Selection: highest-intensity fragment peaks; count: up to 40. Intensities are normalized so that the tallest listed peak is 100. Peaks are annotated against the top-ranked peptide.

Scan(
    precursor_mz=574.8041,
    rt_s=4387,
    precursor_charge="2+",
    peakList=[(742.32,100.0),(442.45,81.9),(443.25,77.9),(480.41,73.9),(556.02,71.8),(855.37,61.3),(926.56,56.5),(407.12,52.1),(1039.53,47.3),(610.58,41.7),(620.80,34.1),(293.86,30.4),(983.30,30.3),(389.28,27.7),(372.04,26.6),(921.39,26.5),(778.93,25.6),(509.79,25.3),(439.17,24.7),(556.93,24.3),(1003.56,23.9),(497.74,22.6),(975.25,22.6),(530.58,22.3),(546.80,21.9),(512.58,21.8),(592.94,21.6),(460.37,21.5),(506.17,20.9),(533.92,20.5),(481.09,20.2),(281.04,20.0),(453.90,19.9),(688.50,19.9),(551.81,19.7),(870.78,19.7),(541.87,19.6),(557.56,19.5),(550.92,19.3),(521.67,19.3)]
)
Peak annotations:
407.12	y4
506.17	y5
921.39	y9
742.32	b8
855.37	b9
926.56	b10
983.30	b11
Top hit: GAVSAEQVIAGF, probability 99%
Modified residues: none
Chemical formula: C51H81N13O17
Bond coverage: 6 of 11
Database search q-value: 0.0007
Source protein: Prefoldin subunit 2 (PFDN2, Q9UHV9)
Protein positions: 19-30
Measured neutral mass: 1147.594 Da
Cleavage: one end was not made by the enzyme
Order not shown by the fragments: G1-V3, S4-Q7

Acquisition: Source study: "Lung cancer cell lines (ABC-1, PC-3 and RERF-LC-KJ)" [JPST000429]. Sampled organism(s): Homo sapiens. Digest: trypsin. Spectra were recorded on LTQ Orbitrap using CID fragmentation. Low-resolution MS/MS; allow 0.5 m/z on fragment masses.